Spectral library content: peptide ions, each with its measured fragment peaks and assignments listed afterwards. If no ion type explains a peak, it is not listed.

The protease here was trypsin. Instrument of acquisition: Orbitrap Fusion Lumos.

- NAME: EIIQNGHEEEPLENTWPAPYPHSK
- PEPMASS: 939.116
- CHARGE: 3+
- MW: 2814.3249
896.4596,100 [y8]
468.2554,69 [y4]
728.3718,53 [y6]
1179.5219,47 [b10]
159.0916,29 [immonium W]
235.1185,22 [internal-PH]
215.1386,18 [a2]
1161.5094,15 [b10-H2O]
799.4094,14 [y7]
1082.5405,13 [y9]
243.1332,13 [b2]
1050.4862,13 [b9]
450.2452,12 [y4-H2O]
371.2038,9 [y3]
340.1851,7 [internal-EPL]
183.1488,7 [internal-PL-CO]
454.2311,7 [internal-PLEN]
234.1456,6 [y2]
169.0975,6 [internal-PA]
710.3612,6 [y6-H2O]
364.6886,6 [y6 2+]
1389.6626,6 [b12]
1032.4646,6 [b9-H2O]
1518.7065,6 [b13]
216.0972,6 [internal-NT]
878.4456,5 [y8-H2O]
211.1426,5 [internal-PL]
631.3231,5 [y5]
792.3966,4 [b7]
495.2355,4 [internal-PYPH]
1276.5779,4 [b11]
141.1017,4 [internal-PA-CO]
//
How sure: very high

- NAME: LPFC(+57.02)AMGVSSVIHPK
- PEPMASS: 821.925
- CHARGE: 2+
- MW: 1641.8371
244.1651,100 [y2]
923.5292,96 [y9]
1054.5671,82 [y10]
110.0711,77 [immonium H]
217.1331,72 [internal-PF-CO]
381.2234,66 [y3]
245.1277,60 [internal-PF]
405.1577,59 [internal-PFC(+57.02)]
767.4423,52 [y7]
476.1952,48 [internal-PFC(+57.02)A]
1125.6055,48 [y11]
1432.7039,48 [y13]
1529.7510,47 [y14]
211.1435,47 [b2]
1285.6418,45 [y12]
120.0807,44 [immonium F]
183.1488,41 [a2]
1032.4631,26 [b10-H2O]
607.2330,24 [internal-PFC(+57.02)AM]
363.2134,23 [y3-H2O]
664.2594,23 [internal-PFC(+57.02)AMG]
235.1193,20 [internal-HP]
//
How sure: very high

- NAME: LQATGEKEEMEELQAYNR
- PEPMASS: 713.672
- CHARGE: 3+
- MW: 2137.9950
651.3201,100 [y5]
523.2624,92 [y4]
242.1495,74 [b2]
764.4044,57 [y6]
893.4470,54 [y7]
1897.8582,53 [y16]
1022.4893,49 [y8]
1411.6129,45 [y11]
452.2258,41 [y3]
1153.5372,34 [y9]
102.0549,31 [immonium E]
175.1188,29 [y1]
225.1230,29 [b2-NH3]
2008.8840,29 [y17-NH3]
1282.5769,29 [y10]
1539.7079,25 [y12]
173.0920,25 [internal-AT]
634.2965,24 [y5-NH3]
1879.8401,23 [y16-H2O]
//
How sure: very high

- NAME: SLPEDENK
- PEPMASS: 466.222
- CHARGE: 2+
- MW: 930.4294
731.3182,100 [y6]
173.1280,71 [a2]
634.2655,18 [y5]
129.1020,15 [y1-H2O]
505.2229,14 [y4]
261.1555,11 [y2]
471.1715,10 [internal-PEDE]
342.1292,9 [internal-PED]
201.1227,9 [b2]
147.1128,8 [y1]
227.1012,7 [internal-PE]
199.1068,6 [internal-PE-CO]
130.0856,5 [y1-NH3]
102.0545,4 [immonium E]
390.1975,4 [y3]
245.0775,3 [internal-ED]
714.2932,3 [y6-NH3]
372.1871,3 [y3-H2O]
//
How sure: very high

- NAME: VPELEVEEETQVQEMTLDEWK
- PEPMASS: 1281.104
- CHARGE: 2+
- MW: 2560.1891
568.2998,100 [b5]
469.2312,96 [internal-PELE]
227.1023,85 [internal-PE]
340.1868,76 [internal-PEL]
326.1699,58 [b3]
333.1912,51 [y2]
922.4298,41 [y7]
577.2616,39 [y4]
791.3972,37 [y6]
1278.5977,34 [y10]
667.3676,33 [b6]
197.1276,31 [b2]
690.3455,29 [y5]
1162.4946,29 [y9-NH3]
540.3027,28 [a5]
411.2615,25 [a4]
439.2540,24 [b4]
169.1338,22 [a2]
697.3351,21 [internal-PELEVE]
1179.5319,21 [y9]
639.3735,21 [a6]
444.2260,19 [y3-H2O]
1507.6854,19 [y12]
243.1319,19 [internal-EL]
1051.4666,18 [y8]
159.0913,16 [immonium W]
487.2053,15 [internal-EVEE]
199.1070,14 [internal-PE-CO]
358.1613,13 [internal-EVE]
925.4549,13 [b8]
796.4044,13 [b7]
462.2332,12 [y3]
342.2009,10 [internal-LEV]
258.1070,9 [internal-QE]
//
How sure: very high

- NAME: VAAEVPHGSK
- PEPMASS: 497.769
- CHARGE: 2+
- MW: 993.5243
525.2769,100 [y5]
824.4247,89 [y8]
895.4603,56 [y9]
171.1125,50 [b2]
143.1177,46 [a2]
624.3458,30 [y6]
736.3601,30 [y7-NH3]
753.3878,28 [y7]
507.2664,18 [y5-H2O]
201.0867,15 [internal-AE]
428.2252,11 [y4]
371.1894,11 [b4]
291.1654,11 [y3]
242.1498,10 [b3]
272.1239,10 [internal-AAE]
235.1191,9 [internal-PH]
143.0816,8 [internal-AA]
110.0712,6 [immonium H]
735.3789,6 [y7-H2O]
343.1955,5 [a4]
115.0866,5 [internal-AA-CO]
173.0922,4 [internal-AE-CO]
300.1551,4 [internal-AEV]
129.1023,4 [y1-H2O]
197.1283,4 [internal-VP]
147.1126,3 [y1]
//
How sure: very high